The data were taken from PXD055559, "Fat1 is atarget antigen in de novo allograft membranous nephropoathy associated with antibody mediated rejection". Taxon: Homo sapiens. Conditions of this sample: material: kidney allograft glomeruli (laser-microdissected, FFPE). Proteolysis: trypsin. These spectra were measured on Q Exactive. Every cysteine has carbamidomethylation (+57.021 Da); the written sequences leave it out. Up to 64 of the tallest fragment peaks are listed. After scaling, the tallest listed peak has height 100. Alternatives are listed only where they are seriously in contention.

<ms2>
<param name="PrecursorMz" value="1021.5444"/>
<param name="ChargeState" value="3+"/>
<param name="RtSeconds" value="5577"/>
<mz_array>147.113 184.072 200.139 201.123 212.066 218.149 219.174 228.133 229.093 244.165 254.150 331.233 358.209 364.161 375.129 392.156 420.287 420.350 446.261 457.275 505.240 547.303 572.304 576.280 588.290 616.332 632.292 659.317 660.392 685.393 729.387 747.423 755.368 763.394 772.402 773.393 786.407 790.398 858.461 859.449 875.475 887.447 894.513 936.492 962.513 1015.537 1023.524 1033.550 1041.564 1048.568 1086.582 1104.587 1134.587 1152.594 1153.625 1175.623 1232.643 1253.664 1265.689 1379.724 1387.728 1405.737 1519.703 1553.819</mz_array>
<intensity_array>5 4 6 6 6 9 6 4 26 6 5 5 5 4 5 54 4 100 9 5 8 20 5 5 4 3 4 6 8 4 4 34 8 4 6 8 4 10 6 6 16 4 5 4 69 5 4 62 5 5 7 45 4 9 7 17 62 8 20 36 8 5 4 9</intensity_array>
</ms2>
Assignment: NNYIATIYKAIGTFLFGAAASQSLTDIAK (99%)
Mods: none; Formula: C141H220N34O42; Mass error: -0.3 ppm; Matched intensity: 70%; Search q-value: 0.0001; Species: Homo sapiens; Order not fixed by the main ion series: T6-I7, Y8-A10, G12-L15
What each peak is:
| m/z | ion |
|---|---|
| 147.113 | y1+ |
| 200.139 | y2-H2O+ |
| 201.123 | y2-NH3+ |
| 212.066 | b2-NH3+ |
| 218.149 | y2+ |
| 229.093 | b2+ |
| 331.233 | y3+ |
| 364.161 | a3+ |
| 375.129 | b3-NH3+ |
| 392.156 | b3+ |
| 446.261 | y4+ |
| 505.240 | b4+ |
| 547.303 | y5+ |
| 576.280 | b5+ |
| 659.317 | b6-H2O+ |
| 660.392 | y6+ |
| 747.423 | y7+ |
| 772.402 | b7-H2O+ |
| 790.398 | b7+ |
| 858.461 | y8-NH3+ |
| 875.475 | y8+ |
| 962.513 | y9+ |
| 1015.537 | b19++ |
| 1033.550 | y10+ |
| 1086.582 | y11-H2O+ |
| 1104.587 | y11+ |
| 1134.587 | b10-H2O+ |
| 1152.594 | b10+ |
| 1175.623 | y12+ |
| 1232.643 | y13+ |
| 1265.689 | b11+ |
| 1379.724 | y14+ |
| 1405.737 | b13-H2O+ |